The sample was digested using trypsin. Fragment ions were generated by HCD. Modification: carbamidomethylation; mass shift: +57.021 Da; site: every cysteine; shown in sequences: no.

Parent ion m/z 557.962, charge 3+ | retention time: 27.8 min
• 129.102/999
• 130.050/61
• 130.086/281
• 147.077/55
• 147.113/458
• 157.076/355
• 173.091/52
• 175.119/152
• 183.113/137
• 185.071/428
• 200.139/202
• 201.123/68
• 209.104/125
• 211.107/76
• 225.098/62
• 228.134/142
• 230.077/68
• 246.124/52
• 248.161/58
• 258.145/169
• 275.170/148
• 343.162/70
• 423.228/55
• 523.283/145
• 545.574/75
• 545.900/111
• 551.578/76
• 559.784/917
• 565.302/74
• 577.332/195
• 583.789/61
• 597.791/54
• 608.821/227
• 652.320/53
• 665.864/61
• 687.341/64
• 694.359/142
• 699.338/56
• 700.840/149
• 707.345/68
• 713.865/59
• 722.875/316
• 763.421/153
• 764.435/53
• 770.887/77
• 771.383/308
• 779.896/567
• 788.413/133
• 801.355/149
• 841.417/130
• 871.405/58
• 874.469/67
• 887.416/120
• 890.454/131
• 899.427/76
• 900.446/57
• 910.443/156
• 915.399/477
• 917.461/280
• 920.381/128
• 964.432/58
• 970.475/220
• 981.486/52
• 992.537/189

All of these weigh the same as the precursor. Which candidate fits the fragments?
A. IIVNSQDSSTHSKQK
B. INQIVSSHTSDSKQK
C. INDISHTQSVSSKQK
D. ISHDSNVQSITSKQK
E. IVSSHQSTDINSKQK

Answer: C

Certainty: 99%
Fragment annotation: {"y_1-H2O": 129.102, "y_1-NH3": 130.086, "y_1": 147.113, "a_2": 200.139, "b_2-NH3": 211.107, "b_2": 228.134, "y_2-NH3": 258.145, "y_2": 275.170, "b_3": 343.162, "y_10²⁺": 565.302, "y_5": 577.332, "y_11²⁺": 608.821, "y_13-H2O²⁺": 713.865, "y_13²⁺": 722.875, "y_7": 763.421, "y_14-H2O²⁺": 770.887, "y_14-NH3²⁺": 771.383, "y_14²⁺": 779.896, "y_8-NH3": 874.469, "y_9": 992.537}